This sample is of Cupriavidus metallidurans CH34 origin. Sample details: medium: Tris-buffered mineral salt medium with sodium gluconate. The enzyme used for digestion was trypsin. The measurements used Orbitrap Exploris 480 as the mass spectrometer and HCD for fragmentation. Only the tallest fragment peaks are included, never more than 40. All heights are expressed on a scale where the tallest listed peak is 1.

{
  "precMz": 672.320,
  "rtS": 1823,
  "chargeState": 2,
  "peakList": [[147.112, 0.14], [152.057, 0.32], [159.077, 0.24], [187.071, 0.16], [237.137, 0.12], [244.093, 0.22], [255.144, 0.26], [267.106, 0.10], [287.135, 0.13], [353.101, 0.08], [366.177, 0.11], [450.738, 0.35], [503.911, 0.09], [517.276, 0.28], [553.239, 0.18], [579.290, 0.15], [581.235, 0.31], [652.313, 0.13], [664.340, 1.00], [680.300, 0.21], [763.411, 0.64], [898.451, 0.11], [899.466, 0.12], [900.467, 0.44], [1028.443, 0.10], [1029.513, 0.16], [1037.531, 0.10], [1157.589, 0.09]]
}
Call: GEGAEHVFGTSPR
Certainty: 99%
Intensity explained: 78%; Protein match: Phosphoenolpyruvate carboxykinase [GTP] (pckG, Q1LHC7); Position in protein: 544-556; Protein's organism: Cupriavidus metallidurans; Measured neutral mass: 1342.625 Da; Residues the ladder does not order: G1-E2, G9-R13
Assigned peaks: 517.276 y5, 664.340 y6, 763.411 y7, 900.467 y8, 450.738 y8++, 1029.513 y9, 1157.589 y11, 579.290 y11++, 187.071 b2, 244.093 b3, 581.235 b6, 680.300 b7, 255.144 y2-NH3, 159.077 a2, 553.239 a6, 237.137 internal-HV, 366.177 internal-EHV